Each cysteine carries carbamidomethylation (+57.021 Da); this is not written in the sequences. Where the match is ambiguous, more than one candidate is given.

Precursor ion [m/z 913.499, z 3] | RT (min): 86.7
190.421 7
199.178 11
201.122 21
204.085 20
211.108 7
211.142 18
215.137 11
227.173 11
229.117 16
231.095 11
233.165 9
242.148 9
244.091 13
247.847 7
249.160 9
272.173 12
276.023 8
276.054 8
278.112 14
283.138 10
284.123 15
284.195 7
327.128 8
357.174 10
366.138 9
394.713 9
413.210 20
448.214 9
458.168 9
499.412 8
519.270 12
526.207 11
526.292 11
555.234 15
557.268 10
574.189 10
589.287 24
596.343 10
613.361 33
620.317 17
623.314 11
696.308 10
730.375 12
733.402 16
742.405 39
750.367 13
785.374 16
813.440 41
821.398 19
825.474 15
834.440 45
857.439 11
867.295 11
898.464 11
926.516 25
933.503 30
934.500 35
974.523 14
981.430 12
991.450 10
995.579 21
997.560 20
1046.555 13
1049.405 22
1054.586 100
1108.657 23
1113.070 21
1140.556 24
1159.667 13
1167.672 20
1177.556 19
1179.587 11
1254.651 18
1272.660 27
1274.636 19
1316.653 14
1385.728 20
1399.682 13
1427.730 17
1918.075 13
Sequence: LLGLYGTPDNIDIWIGAIAEPLVER, 0.90
Bonds covered: 11 of 24
Protein's organism: Homo sapiens
Neutral mass: 2737.475 Da
Residues whose order the peaks leave open: L4-D12, P21-R25
Assigned peaks:
  199.178 a2
  227.173 b2
  242.148 internal IGA
  284.195 b3
  327.128 internal PDN
  555.234 internal PDNID
  596.343 y5-NH3
  613.361 y5
  742.405 y6
  813.440 y7
  926.516 y8
  997.560 y9
  1054.586 y10
  1167.672 y11
  1272.660 b12
  1385.728 b13

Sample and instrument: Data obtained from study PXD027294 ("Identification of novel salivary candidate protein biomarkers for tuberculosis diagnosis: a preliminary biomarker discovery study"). The sample is from Homo sapiens. Recorded for this sample: material: saliva. The sample was digested using trypsin. These are HCD spectra acquired on Q Exactive.